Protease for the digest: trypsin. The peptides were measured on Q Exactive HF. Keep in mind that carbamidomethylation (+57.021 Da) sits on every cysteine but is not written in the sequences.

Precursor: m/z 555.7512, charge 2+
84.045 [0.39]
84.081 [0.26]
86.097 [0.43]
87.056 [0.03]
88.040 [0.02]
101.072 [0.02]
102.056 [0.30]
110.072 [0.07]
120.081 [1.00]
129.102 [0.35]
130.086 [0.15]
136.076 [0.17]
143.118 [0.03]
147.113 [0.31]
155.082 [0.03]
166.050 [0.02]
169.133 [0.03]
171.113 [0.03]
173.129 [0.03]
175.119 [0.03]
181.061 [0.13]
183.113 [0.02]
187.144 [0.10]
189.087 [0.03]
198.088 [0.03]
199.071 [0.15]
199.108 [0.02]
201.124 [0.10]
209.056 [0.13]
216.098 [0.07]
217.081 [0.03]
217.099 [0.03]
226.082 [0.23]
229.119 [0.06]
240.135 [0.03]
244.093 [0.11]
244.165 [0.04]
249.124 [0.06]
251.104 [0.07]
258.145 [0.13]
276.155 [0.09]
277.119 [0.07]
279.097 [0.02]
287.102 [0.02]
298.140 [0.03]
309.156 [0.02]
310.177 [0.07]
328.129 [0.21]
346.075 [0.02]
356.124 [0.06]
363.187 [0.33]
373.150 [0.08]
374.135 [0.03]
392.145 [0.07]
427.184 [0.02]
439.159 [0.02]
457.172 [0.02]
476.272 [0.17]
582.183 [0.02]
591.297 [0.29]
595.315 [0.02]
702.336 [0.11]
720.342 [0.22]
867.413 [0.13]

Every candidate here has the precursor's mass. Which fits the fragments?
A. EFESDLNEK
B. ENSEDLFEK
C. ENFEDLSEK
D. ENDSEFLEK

ENFEDLSEK, labeled C. The b and y ions that match come to 3 for A, 4 for B, 8 for C and 4 for D.

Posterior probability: 99%
Assignments:
147.113  y1+ +K
276.155  y2+ +E
363.187  y3+ +S
476.272  y4+ +L
591.297  y5+ +D
720.342  y6+ +E
867.413  y7+ +F
244.093  b2+ +EN
129.102  y1-H2O+
130.086  y1-NH3+
258.145  y2-H2O+
702.336  y6-H2O+
226.082  b2-H2O+
373.150  b3-H2O+
374.135  b3-NH3+
102.056  a1+
216.098  a2+
173.129  int LS-CO
183.113  int LS-H2O
189.087  int SE-CO
199.071  int SE-H2O
201.124  int LS
217.081  int SE
229.119  int DL
249.124  int FE-CO
277.119  int FE
392.145  int FED
84.045  E-H2O immonium
84.081  K-NH3 immonium
86.097  L/I immonium
87.056  N immonium
88.040  D immonium
120.081  F immonium